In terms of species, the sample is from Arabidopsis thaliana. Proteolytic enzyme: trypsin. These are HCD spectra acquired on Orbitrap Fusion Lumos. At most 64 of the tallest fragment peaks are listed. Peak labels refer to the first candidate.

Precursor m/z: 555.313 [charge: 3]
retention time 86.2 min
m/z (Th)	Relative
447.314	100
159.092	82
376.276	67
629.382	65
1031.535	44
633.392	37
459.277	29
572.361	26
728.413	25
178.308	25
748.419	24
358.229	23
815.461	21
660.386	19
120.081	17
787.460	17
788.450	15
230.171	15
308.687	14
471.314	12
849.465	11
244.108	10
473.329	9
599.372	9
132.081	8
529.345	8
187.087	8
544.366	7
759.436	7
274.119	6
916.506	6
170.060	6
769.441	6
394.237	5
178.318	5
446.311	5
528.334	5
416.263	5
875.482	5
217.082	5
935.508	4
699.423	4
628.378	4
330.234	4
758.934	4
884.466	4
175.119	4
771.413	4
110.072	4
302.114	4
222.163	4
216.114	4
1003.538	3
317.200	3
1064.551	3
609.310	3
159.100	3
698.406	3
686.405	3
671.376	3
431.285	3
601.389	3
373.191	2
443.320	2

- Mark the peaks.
  376.276 → y1+
447.314 → y2+
633.392 → y3+
317.200 → y3++
748.419 → y4+
849.465 → y5+
358.229 → b1+
459.277 → b2+
572.361 → b3+
629.382 → b4+
815.461 → b5+
916.506 → b6+
1031.535 → b7+
308.687 → y3-NH3++
330.234 → a1+
431.285 → a2+
544.366 → a3+
601.389 → a4+
216.114 → int(GW-CO)
217.082 → int(TD)
244.108 → int(GW)
274.119 → int(DW-CO)
302.114 → int(DW)
159.092 → immonium W
230.171 → tag ion

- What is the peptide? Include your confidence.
  (tmt)-QTIGWTDWAK(tmt), probability 99%
Likely interfering peptide: (tmt)-QIQEFQMIQIR, 3+, precursor 554.98. Ions: y1+ 175.119, y3+ 416.263, b2+ 471.314, y4+ 529.345, b3+ 599.372, y5+ 660.386, b4+ 728.413, y6+ 788.450, b5+ 875.482, y7+ 935.508, b6+ 1003.538, y8+ 1064.551